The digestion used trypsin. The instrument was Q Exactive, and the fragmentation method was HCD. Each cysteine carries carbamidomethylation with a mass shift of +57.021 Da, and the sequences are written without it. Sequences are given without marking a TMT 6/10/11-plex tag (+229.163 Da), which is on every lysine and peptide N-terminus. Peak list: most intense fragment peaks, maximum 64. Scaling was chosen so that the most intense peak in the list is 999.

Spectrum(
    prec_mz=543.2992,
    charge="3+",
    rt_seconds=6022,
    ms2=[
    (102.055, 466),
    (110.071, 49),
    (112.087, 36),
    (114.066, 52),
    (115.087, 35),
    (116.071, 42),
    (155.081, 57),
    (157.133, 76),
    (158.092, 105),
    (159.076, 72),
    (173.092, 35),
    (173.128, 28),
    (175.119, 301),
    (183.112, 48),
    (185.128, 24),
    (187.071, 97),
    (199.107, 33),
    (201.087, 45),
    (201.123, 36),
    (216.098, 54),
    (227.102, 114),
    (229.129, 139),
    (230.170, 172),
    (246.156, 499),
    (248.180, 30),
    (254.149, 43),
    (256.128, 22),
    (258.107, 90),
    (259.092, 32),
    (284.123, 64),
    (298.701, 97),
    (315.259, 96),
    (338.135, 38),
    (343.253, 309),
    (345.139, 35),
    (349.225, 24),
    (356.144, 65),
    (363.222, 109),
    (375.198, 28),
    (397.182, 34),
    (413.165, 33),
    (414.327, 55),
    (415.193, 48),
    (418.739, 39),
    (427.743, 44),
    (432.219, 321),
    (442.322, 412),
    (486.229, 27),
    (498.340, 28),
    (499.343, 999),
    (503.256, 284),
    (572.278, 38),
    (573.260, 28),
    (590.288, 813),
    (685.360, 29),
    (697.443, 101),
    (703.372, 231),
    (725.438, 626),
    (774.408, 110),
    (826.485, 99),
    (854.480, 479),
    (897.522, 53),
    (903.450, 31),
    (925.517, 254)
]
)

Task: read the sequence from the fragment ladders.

With a charge of 3+, the precursor at m/z 543.2992 amounts to 1626.876 Da as a neutral molecule.

The y series goes from the C-terminus, and its starting value is water plus a proton (19.018):
y1 175.119: +156.101 = R
y2 246.156: +71.037 = A
y3 375.198: +129.042 = E
y4 432.219: +57.021 = G
y5 503.256: +71.037 = A
y6 590.288: +87.032 = S
y7 703.372: +113.084 = L/I
y8 774.408: +71.036 = A
y9 903.450: +129.042 = E
MH+ - last y ion: 724.43 = a stretch that the mass alone does not identify

Starting from a proton (1.007), the b series reads from the N-terminus:
b1 343.253: +342.246 = L/I with the terminal +229.16
b2 442.322: +99.069 = V
b3 499.343: +57.021 = G
b5 725.438: +226.095 = a gap consistent with E + P
b6 854.480: +129.042 = E
b7 925.517: +71.037 = A

These steps get as far as LVG<226.095>EALSAGEAR, leaving the gaps open. L is written for L/I.

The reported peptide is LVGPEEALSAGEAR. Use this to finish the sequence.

- PE: calculated 226.095, observed 226.095
Whole peptide: calculated 1626.878 Da, measured 1626.876.

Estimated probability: 99%
Ion assignments:
499.343,b3
590.288,y6
725.438,b5
246.156,y2
854.480,b6
102.055,immonium E
442.322,b2
432.219,y4
343.253,b1
175.119,y1
503.256,y5
925.517,b7
703.372,y7
230.170,whole tag
229.129,y2-NH3
227.102,int. PE
774.408,y8
158.092,y1-NH3
697.443,a5
826.485,a6
187.071,int. GE
315.259,a1
258.107,int. AGE
157.133,int. AL-CO
159.076,int. SA
356.144,int. PEE
284.123,int. GPE
155.081,int. GP
414.327,a2
216.098,int. SAG
897.522,a7
183.112,int. LS-H2O
415.193,y4-NH3
201.087,int. EA
254.149,int. VGP
338.135,int. PEE-H2O
572.278,y6-H2O
201.123,int. LS
112.087,immonium R-NH3
173.092,int. EA-CO
345.139,int. SAGE
413.165,int. GPEE
199.107,int. PE-CO
259.092,int. EE
903.450,y9
685.360,y7-H2O
173.128,int. LS-CO
573.260,y6-NH3
375.198,y3
486.229,y5-NH3
185.128,int. AL